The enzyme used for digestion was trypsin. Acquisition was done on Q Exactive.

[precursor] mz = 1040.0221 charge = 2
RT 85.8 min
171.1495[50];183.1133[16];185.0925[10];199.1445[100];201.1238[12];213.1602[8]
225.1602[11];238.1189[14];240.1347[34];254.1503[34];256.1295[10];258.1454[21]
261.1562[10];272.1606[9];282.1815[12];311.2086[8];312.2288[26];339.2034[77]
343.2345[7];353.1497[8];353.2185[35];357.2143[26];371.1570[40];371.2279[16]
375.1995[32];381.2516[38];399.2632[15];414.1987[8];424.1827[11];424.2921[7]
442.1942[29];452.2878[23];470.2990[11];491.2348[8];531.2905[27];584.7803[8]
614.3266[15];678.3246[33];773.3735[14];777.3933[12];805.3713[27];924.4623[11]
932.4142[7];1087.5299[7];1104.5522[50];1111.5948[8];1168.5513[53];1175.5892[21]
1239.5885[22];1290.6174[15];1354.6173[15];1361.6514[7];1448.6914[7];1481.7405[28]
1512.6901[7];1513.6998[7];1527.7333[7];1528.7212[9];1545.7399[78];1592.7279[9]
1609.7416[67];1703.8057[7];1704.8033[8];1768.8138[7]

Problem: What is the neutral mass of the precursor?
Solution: 2078.030 Da, where the mass equals 2 times (m/z − 1.00728).

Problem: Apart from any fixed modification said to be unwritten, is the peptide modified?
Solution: Yes: oxidation on M12 and oxidation on M15.

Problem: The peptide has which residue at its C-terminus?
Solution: K, lysine.

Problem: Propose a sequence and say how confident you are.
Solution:
#1 VVISAPSADAPM[Oxidation]FVM[Oxidation]GVNNK, 99%

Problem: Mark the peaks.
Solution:
171.1495 → a2+
183.1133 → int. IS-H2O
185.0925 → int. PS
199.1445 → b2+
201.1238 → int. IS
213.1602 → int. VI
238.1189 → int. SAP-H2O
254.1503 → int. ISA-H2O
256.1295 → int. SAP
261.1562 → y2+
272.1606 → int. ISA
312.2288 → b3+
371.1570 → int. PSAD
371.2279 → int. VISA
375.1995 → y3+
381.2516 → b4-H2O+
399.2632 → b4+
442.1942 → int. PSADA
452.2878 → b5-H2O+
470.2990 → b5+
491.2348 → int. PM[Oxidation]FV
531.2905 → y5+
584.7803 → y10++
614.3266 → y6-CH4SO+
678.3246 → y6+
773.3735 → y15-CH4SO++
777.3933 → y7+
805.3713 → y15++
924.4623 → y8+
1104.5522 → y10-CH4SO+
1168.5513 → y10+
1175.5892 → y11-CH4SO+
1239.5885 → y11+
1290.6174 → y12-CH4SO+
1354.6173 → y12+
1361.6514 → y13-CH4SO+
1448.6914 → y14-CH4SO+
1512.6901 → y14+
1513.6998 → y14+ M+1
1545.7399 → y15-CH4SO+
1609.7416 → y15+
1703.8057 → y17-CH4SO+
1704.8033 → y17-CH4SO+ M+1

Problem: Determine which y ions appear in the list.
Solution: y2, y3, y5, y6, y7, y8, y10, y11, y12, y14 and y15.

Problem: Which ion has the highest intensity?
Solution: Ion: b2+. m/z: 199.1445. Corresponds to the first 2 residues (VV), charge 1+.